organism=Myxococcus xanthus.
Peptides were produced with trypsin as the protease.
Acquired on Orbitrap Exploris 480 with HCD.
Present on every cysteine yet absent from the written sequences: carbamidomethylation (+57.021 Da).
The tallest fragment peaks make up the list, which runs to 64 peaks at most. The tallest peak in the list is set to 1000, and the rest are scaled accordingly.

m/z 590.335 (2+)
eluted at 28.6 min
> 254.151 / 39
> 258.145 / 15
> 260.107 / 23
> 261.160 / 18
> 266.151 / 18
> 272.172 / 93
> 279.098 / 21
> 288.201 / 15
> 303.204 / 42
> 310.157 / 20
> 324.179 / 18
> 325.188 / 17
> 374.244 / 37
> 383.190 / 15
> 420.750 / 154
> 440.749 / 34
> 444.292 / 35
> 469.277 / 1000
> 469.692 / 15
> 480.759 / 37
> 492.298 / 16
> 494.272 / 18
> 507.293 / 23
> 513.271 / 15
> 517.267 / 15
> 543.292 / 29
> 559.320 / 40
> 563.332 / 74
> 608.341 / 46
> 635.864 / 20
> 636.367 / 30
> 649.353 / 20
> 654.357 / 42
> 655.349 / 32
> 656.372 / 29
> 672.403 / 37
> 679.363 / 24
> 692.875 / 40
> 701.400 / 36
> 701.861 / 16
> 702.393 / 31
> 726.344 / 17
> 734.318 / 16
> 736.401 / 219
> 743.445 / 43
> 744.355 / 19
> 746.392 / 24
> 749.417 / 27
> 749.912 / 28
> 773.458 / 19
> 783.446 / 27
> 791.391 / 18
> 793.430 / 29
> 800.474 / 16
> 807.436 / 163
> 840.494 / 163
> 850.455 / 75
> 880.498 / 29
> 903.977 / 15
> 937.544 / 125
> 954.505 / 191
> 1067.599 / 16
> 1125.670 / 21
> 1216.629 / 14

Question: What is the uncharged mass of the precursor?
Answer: That works out to 1178.655 Da: (m/z − 1.00728) × 2.

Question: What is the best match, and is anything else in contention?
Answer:
1) EIPPALDVLGR, probability 0.90

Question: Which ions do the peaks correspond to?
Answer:
469.277  y9(2+)
840.494  y8
420.750  y8(2+)
937.544  y9
743.445  y7
559.320  y5
672.403  y6
444.292  y4
266.151  PPA internal

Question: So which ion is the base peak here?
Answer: m/z 469.277, ion y9(2+), the last 9 residues (PPALDVLGR), charge 2+.

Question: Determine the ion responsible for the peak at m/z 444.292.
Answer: At m/z 444.292: y4, corresponding to the last 4 residues (VLGR), charge 1+.

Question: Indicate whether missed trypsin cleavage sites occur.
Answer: Zero missed sites.

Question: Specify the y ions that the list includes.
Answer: y4, y5, y6, y7, y8 and y9.